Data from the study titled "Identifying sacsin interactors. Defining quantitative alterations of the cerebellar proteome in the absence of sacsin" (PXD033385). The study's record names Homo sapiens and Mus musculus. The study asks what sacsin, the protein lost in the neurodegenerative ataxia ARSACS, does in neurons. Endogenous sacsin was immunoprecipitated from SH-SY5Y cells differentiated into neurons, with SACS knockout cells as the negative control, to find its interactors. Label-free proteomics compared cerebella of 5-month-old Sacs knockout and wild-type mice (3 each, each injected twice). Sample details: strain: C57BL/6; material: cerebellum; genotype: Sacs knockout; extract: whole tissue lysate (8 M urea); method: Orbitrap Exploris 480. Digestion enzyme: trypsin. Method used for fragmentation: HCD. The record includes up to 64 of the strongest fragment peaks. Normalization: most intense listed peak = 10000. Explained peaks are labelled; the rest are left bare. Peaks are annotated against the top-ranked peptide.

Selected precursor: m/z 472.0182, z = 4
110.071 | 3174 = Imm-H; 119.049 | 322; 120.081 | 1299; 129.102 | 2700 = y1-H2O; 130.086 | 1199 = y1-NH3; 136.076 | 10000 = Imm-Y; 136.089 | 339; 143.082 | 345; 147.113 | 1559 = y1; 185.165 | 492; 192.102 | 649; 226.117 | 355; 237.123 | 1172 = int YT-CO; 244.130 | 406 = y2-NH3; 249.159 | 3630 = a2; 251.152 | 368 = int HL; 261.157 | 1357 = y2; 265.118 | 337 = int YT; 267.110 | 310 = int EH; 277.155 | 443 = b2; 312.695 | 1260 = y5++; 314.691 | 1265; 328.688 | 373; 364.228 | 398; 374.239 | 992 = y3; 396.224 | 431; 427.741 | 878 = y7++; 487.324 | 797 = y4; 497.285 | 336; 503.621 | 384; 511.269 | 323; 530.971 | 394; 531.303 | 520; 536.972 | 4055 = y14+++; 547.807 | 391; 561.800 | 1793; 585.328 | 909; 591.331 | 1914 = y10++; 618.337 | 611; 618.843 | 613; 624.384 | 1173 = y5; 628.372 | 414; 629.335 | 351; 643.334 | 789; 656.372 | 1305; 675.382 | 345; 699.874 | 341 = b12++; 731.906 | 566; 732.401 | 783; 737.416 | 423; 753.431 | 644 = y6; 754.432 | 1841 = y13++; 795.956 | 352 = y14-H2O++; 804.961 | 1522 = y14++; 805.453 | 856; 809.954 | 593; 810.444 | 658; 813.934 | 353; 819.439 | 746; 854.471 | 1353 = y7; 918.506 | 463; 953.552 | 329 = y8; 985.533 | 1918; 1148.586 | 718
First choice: LYTGLREVVTEHLINK
Chance of being right: 0.99
Competing matches: n/a
Precursor error: -1.7 ppm
Share of listed intensity explained: 65%
Backbone bonds with an ion: 11 of 15
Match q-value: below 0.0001